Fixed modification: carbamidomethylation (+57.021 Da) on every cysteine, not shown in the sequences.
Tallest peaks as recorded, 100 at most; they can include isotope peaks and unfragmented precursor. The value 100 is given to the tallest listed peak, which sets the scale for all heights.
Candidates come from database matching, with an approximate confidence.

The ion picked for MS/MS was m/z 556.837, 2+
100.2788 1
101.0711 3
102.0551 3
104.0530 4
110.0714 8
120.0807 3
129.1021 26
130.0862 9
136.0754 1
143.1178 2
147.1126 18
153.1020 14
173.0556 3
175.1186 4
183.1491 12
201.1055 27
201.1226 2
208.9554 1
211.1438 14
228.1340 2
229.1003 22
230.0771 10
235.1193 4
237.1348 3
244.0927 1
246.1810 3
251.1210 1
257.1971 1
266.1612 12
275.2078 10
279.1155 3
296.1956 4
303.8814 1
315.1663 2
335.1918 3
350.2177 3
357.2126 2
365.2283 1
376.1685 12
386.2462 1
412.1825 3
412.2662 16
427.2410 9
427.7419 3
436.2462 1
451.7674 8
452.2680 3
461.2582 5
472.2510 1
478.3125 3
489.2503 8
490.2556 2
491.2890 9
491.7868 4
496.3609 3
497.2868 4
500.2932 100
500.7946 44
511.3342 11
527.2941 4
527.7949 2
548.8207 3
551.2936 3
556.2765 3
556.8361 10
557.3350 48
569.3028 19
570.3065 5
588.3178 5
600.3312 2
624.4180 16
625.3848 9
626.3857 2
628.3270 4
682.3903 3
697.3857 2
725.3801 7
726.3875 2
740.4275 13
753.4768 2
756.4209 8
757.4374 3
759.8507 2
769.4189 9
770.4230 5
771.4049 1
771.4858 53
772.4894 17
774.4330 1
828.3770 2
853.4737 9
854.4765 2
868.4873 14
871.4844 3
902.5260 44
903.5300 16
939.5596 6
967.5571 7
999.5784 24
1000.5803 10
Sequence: IPMFIVHKK (prob. 99%)
Modified residues: none
Calculated monoisotopic mass: 1111.6576 Da
Intensity explained: 67%
Backbone bonds with an ion: 8 of 8
Protein: Prolyl endopeptidase (PREP, P48147)
Protein positions: 450-458
Taxon: Homo sapiens
Interpreted peaks: 104.0530 -> immonium M, 110.0714 -> immonium H, 120.0807 -> immonium F, 129.1021 -> y1-H2O, 130.0862 -> y1-NH3, 147.1126 -> y1, 183.1491 -> a2, 201.1055 -> int(PM-CO), 211.1438 -> b2, 229.1003 -> int(PM), 237.1348 -> int(VH), 251.1210 -> int(MF-CO), 257.1971 -> y2-H2O, 266.1612 -> int(HK), 275.2078 -> y2, 279.1155 -> int(MF), 350.2177 -> int(IVH), 365.2283 -> int(VHK), 376.1685 -> int(PMF), 386.2462 -> y6²⁺, 412.2662 -> y3, 451.7674 -> y7²⁺, 452.2680 -> y7²⁺+i, 461.2582 -> a4, 478.3125 -> int(IVHK), 489.2503 -> b4, 490.2556 -> b4+i, 497.2868 -> int(FIVH), 500.2932 -> y8²⁺, 500.7946 -> y8²⁺+i, 511.3342 -> y4, 556.8361 -> precursor²⁺, 588.3178 -> int(PMFIV), 624.4180 -> y5, 725.3801 -> int(PMFIVH), 726.3875 -> int(PMFIVH)+i, 771.4858 -> y6, 772.4894 -> y6+i, 902.5260 -> y7, 903.5300 -> y7+i, 999.5784 -> y8, 1000.5803 -> y8+i

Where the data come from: Sample source (organism): Homo sapiens. Sample details: material: right atrium biopsy; clinical group: mitral valve regurgitation; fraction: 7. Cleaved with trypsin. The measurements used Q Exactive as the mass spectrometer and HCD for fragmentation.